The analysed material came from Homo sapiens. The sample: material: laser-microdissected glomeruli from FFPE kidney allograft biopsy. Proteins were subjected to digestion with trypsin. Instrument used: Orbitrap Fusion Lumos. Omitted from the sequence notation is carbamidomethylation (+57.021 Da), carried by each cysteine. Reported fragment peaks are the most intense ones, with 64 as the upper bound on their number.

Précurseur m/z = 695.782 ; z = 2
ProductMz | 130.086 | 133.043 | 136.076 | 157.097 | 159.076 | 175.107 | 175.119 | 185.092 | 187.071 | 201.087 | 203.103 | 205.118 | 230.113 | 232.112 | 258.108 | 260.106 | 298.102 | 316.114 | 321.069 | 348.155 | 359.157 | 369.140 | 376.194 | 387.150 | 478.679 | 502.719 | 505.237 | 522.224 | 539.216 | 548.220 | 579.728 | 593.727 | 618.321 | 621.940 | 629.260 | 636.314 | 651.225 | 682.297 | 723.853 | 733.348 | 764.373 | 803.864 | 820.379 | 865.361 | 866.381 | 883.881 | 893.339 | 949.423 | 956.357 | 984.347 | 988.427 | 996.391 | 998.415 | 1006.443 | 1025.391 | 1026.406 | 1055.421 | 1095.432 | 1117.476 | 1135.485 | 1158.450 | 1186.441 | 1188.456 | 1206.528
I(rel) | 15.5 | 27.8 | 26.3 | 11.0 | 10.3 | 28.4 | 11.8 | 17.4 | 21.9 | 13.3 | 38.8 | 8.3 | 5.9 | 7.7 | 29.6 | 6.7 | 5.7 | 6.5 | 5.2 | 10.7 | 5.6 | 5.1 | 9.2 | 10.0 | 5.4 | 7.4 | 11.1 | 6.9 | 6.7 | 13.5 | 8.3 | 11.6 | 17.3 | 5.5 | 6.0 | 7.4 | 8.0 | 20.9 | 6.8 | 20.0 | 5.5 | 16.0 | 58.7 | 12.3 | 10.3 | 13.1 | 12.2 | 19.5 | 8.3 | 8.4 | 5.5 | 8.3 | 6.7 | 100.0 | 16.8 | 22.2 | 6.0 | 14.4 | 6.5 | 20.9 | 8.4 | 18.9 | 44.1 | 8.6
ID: TTCYRPSCCVS - 0.95
Modifications: only the fixed ones
Theoretical neutral mass: 1389.5475 Da
Share of listed intensity explained: 32%
Bond coverage: 6 of 10
Neutral mass: 1389.549 Da
Cleavage: one end was not made by the enzyme
Order taken from the database: C3-Y4, P6-S7, V10-S11
Ion assignments:
205.118	y2
865.361	y7
1188.456	y9
203.103	b2
682.297	b5
866.381	b7
1026.406	b8
1186.441	b9
593.727	b9++
185.092	b2-H2O
175.107	a2
998.415	a8
1158.450	a9
133.043	imm(C(cam))
136.076	imm(Y)